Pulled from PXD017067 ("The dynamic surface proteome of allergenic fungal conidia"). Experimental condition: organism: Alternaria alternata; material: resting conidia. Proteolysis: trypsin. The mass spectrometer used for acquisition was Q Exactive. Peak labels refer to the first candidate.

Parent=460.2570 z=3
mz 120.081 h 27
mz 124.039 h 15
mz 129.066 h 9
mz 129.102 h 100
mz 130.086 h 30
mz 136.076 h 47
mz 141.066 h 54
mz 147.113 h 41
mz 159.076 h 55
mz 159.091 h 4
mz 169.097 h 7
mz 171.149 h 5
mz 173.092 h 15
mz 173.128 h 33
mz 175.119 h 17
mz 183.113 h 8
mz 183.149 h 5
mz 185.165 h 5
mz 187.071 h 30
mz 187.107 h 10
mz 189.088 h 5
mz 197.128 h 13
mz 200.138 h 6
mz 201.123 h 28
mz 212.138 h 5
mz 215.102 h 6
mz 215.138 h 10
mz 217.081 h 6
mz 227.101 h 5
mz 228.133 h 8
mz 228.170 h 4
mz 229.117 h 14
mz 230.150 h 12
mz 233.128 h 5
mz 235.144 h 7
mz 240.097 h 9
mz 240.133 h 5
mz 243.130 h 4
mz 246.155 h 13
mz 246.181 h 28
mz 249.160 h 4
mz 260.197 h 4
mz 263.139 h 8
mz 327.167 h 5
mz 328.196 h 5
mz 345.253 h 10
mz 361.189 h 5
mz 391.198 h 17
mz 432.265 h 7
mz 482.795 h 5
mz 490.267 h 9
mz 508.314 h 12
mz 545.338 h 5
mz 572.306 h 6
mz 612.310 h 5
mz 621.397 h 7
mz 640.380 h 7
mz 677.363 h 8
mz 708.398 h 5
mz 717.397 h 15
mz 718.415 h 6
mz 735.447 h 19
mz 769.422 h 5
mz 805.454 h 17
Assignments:
ion	m/z
y1+ +K	147.113
y2+ +V	246.181
y3+ +V	345.253
y3++	173.128
y4+ +Y	508.314
y5+ +L	621.397
y6+ +N	735.447
y8++ +TK	482.795
b2+ +GE	187.071
y1-H2O+	129.102
y1-NH3+	130.086
y2-H2O+	228.170
y6-NH3+	718.415
a2+	159.076
internal NLY	391.198
internal NLYV	490.267
immonium Y	136.076
ID: GEIDTKNLYVVK [near certain, 99%]
Mods: none | Monoisotopic mass: 1377.7504 Da | Bond coverage: 8 of 11 | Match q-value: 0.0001 | Source protein: Plectin/eS10 N-terminal domain-containing protein (AA0117_g8735, A0A177E2H6) | Location: 33-44 | Residues the ladder does not order: G1-E2, I3-D4, T5-K6